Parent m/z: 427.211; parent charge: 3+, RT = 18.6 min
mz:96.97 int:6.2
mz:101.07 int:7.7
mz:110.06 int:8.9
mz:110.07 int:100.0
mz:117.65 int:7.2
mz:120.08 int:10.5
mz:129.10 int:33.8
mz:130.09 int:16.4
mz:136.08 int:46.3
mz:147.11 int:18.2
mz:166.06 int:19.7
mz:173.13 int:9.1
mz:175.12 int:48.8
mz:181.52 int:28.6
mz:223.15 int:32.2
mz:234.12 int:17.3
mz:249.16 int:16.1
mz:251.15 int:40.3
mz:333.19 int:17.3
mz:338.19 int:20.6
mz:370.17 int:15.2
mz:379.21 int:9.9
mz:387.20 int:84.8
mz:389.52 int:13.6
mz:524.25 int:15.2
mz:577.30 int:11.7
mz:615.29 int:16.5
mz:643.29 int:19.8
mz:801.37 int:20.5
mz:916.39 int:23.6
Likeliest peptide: LHIDNYHPDR
Confidence: 99%
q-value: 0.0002
Protein's organism: Toxoplasma gondii
Precursor neutral mass: 1278.611 Da
Stretches of unproven order: N5-Y6, P8-D9
Peaks accounted for:
mz:96.97 int:6.2 [unassigned]
mz:101.07 int:7.7 [unassigned]
mz:110.06 int:8.9 [unassigned]
mz:110.07 int:100.0 [H immonium]
mz:117.65 int:7.2 [unassigned]
mz:120.08 int:10.5 [unassigned]
mz:129.10 int:33.8 [unassigned]
mz:130.09 int:16.4 [unassigned]
mz:136.08 int:46.3 [Y immonium]
mz:147.11 int:18.2 [unassigned]
mz:166.06 int:19.7 [unassigned]
mz:173.13 int:9.1 [unassigned]
mz:175.12 int:48.8 [y1]
mz:181.52 int:28.6 [unassigned]
mz:223.15 int:32.2 [a2]
mz:234.12 int:17.3 [unassigned]
mz:249.16 int:16.1 [unassigned]
mz:251.15 int:40.3 [b2]
mz:333.19 int:17.3 [unassigned]
mz:338.19 int:20.6 [unassigned]
mz:370.17 int:15.2 [y3-NH3]
mz:379.21 int:9.9 [unassigned]
mz:387.20 int:84.8 [y3]
mz:389.52 int:13.6 [y9^3+]
mz:524.25 int:15.2 [y4]
mz:577.30 int:11.7 [unassigned]
mz:615.29 int:16.5 [unassigned]
mz:643.29 int:19.8 [unassigned]
mz:801.37 int:20.5 [y6]
mz:916.39 int:23.6 [y7]

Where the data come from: The sample under study is from Toxoplasma gondii ME49. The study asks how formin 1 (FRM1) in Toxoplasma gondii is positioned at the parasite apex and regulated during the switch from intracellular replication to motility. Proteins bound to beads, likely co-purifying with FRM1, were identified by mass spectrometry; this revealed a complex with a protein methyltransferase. The enzyme used for digestion was trypsin. Measurements were performed with Orbitrap Eclipse as the instrument.